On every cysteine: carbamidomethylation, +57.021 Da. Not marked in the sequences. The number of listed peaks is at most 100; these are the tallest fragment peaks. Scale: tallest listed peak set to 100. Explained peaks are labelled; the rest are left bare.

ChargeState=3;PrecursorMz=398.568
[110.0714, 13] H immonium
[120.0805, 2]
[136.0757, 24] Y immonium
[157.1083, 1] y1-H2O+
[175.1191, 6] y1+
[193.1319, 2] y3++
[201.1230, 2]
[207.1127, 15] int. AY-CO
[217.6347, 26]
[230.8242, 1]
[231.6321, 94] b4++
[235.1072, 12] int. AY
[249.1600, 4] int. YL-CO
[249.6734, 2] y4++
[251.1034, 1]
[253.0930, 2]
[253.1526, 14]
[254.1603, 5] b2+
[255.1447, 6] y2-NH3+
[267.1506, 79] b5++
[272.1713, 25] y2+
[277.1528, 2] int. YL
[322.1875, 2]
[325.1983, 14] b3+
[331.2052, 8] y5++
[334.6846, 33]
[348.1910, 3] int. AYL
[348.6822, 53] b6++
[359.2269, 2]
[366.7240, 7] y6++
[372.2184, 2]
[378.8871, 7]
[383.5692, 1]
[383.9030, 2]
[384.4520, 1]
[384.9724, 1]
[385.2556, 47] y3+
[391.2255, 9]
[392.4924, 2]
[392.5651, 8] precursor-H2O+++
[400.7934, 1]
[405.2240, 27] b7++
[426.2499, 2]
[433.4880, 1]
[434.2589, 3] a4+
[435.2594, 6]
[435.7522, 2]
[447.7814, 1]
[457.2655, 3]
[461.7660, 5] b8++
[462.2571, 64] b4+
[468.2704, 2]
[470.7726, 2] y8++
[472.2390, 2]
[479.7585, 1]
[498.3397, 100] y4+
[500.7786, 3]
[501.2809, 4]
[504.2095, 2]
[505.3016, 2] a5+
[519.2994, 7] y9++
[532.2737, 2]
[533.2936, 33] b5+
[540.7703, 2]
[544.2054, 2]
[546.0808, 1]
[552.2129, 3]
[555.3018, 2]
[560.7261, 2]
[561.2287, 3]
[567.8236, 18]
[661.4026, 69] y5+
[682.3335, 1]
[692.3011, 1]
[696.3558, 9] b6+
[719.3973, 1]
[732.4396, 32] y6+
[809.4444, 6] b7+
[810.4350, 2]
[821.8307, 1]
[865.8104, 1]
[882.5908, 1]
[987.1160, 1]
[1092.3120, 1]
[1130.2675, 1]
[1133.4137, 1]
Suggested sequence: RPAHAYLLPR, probability 0.99
PTMs: none
Molecular formula: C55H88N18O12
Monoisotopic mass: 1192.6829 Da
Backbone bonds with an ion: 9 of 9
Observed mass: 1192.682 Da

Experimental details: Sample conditions: run type: standard. MS2 fragmentation method: HCD. No biological sample was used; the peptides were synthesised.